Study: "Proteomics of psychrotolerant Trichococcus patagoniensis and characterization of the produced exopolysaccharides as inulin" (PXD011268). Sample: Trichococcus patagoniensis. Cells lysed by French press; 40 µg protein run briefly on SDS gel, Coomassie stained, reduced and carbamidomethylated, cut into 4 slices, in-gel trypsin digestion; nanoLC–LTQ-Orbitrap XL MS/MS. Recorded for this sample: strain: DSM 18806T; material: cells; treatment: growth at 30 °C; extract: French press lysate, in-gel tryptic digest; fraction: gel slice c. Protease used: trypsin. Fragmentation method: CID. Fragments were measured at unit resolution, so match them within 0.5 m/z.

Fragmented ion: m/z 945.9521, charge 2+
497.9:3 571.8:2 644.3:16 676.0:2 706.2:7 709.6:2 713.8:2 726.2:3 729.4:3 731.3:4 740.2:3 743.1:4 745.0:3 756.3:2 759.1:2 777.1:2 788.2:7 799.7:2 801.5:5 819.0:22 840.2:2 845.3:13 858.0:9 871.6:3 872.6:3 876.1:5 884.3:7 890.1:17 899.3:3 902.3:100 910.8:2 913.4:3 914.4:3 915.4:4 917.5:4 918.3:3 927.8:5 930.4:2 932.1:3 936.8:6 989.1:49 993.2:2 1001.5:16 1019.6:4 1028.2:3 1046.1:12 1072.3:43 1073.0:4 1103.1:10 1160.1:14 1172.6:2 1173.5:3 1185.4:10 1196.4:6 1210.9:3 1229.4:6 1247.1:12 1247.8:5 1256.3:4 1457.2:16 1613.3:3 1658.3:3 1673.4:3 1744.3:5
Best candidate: MDADC(+57.02)IIAVGGGSPIDTAK
Posterior probability: 0.99
Molecular formula: C78H131N21O29S2
Calculated mass: 1889.8863 Da
Mass error: +1.8 ppm
Intensity explained: 72%
Backbone bonds with an ion: 11 of 18
Protein: Lactaldehyde reductase (C8U37_110110, A0A2T5IK45)
Position in protein: 86-104
Species: Trichococcus patagoniensis
Fragment ions:
644.3,y6
788.2,y8
819.0,b7
845.3,y9
884.3,y10-H2O
890.1,b8
902.3,y10
936.8,prec-H2O(2+)
989.1,b9
1001.5,y11
1028.2,b10-H2O
1046.1,b10
1072.3,y12
1103.1,b11
1160.1,b12
1185.4,y13
1229.4,b13-H2O
1247.1,b13
1457.2,b15
1673.4,b17
1744.3,b18